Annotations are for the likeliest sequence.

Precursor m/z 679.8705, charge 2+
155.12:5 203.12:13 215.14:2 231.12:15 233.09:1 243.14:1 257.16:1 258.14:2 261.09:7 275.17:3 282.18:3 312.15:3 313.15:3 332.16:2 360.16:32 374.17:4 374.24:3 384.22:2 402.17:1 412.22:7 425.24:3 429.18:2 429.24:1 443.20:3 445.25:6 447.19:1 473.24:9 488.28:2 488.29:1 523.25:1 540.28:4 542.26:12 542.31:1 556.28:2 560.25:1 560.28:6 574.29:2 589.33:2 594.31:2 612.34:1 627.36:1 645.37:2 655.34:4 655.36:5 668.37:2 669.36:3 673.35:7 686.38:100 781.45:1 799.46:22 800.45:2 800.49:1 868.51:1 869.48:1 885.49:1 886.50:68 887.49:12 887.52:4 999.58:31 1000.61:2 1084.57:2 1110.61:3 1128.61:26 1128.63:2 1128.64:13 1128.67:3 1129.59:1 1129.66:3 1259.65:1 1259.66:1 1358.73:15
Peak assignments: 686.38 y6, 886.50 y8, 360.16 b3, 999.58 y9, 799.46 y7, 231.12 b2, 1358.73 parent, 203.12 a2, 542.26 b5-18, 473.24 b4, 261.09 int(ME), 412.22 int(PTNV), 673.35 b6, 560.28 b5, 655.36 b6-18, 374.17 int(MEI), 540.28 int(PTNVQ), 669.36 y6-17, 1110.61 y10-18, 313.15 int(PTN), 275.17 y2, 374.24 y3, 1128.63 y10, 258.14 y2-17, 488.28 y4, 589.33 y5, 668.37 y6-18, 1084.57 b10, 332.16 a3, 781.45 y7-18, 233.09 int(ME-28), 869.48 y8-17, 1259.66 y11
Match: VMEISLPTNVQK [99%]
Modifications: none
Elemental formula: C59H103N15O19S
Matched intensity: 76%
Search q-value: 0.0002
Protein: non-specific serine/threonine protein kinase (D915_006992, A0A4E0R5J1)
Organism: Fasciola hepatica

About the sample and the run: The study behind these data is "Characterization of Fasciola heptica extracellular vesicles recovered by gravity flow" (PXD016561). Species of origin: Fasciola hepatica. Sample details: material: extracellular vesicles from excretory-secretory products; time: adult stage, 5 h culture; extract: gravity flow dialysis isolation. Proteolysis was carried out with trypsin.